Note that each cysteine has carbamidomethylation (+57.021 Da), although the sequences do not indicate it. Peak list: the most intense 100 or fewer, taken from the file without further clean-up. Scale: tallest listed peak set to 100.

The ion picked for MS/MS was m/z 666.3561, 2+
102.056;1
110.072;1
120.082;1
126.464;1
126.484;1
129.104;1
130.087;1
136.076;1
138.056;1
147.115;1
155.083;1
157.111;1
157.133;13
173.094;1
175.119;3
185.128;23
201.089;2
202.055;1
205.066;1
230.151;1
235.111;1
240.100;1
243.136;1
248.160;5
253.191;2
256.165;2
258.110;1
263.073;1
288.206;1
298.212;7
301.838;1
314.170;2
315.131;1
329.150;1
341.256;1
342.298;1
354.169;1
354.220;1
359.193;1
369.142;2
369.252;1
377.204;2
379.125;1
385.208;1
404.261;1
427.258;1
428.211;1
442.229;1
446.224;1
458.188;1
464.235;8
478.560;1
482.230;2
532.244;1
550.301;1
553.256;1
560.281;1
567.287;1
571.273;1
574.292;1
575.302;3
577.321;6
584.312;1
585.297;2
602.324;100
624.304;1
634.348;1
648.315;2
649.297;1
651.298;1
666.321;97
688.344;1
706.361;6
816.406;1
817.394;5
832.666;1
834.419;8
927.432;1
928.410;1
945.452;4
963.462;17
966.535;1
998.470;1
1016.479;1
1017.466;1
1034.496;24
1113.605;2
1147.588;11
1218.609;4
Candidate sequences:
1. LALAEQELSETK | 0.99
Modified residues: none; Chemical formula: C57H98N14O22; Backbone bonds with an ion: 11 of 11; Observed mass: 1330.698 Da
Fragment ions: 147.115: y1, 248.160: y2, 377.204: y3, 464.235: y4, 577.321: y5, 706.361: y6, 834.419: y7, 963.462: y8, 482.230: y8²⁺, 1034.496: y9, 1147.588: y10, 574.292: y10²⁺, 1218.609: y11, 185.128: b2, 298.212: b3, 369.252: b4, 129.104: y1-H2O, 130.087: y1-NH3, 230.151: y2-H2O, 359.193: y3-H2O, 446.224: y4-H2O, 560.281: y5-NH3, 688.344: y6-H2O, 816.406: y7-H2O, 817.394: y7-NH3, 945.452: y8-H2O, 1016.479: y9-H2O, 1017.466: y9-NH3, 157.133: a2, 341.256: a4, 240.100: EQ-H2O internal, 243.136: EL internal, 256.165: ALA internal, 258.110: EQ internal, 314.170: LAE internal, 385.208: ALAE internal, 442.229: LAEQ internal, 458.188: AEQE internal, 102.056: immonium E

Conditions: The sample was sourced from Sordaria macrospora. Sample conditions: strain: R19027 (wild type); genotype: wild type; genome: PRJNA391581; material: mycelium; time: 7 days; medium: BMM liquid medium; method: trypsin digestion, pH 8. Protease for the digest: trypsin.